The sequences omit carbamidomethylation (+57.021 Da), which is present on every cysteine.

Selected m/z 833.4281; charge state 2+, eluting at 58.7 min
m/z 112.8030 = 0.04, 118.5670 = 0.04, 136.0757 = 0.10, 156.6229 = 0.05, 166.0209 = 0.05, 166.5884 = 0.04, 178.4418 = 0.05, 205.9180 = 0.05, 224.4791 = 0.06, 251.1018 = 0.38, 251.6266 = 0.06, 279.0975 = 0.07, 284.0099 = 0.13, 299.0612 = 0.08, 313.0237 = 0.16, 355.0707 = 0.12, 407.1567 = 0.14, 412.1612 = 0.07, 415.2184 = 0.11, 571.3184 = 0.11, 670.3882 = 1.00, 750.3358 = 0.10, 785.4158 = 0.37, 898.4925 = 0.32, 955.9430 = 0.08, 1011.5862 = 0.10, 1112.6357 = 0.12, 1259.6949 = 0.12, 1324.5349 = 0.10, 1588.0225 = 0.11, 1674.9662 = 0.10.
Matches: {"DYQFTILDVRPALD": 0.99}
Molecular formula: C76H116N18O24 | Error: +0.4 ppm | Explained intensity: 69% | Bonds covered: 9 of 13 | Protein match: Holocytochrome c-type synthase (HCCS, P53701) | Position in protein: 237-250 | Protein's organism: Homo sapiens
Peaks accounted for:
136.08,imm Y
251.10,a2
279.10,b2
407.16,b3
415.22,y4
571.32,y5
670.39,y6
750.34,b6-H2O
785.42,y7
898.49,y8
1011.59,y9
1112.64,y10
1259.69,y11

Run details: Species sampled: Homo sapiens. The method of fragmentation was HCD.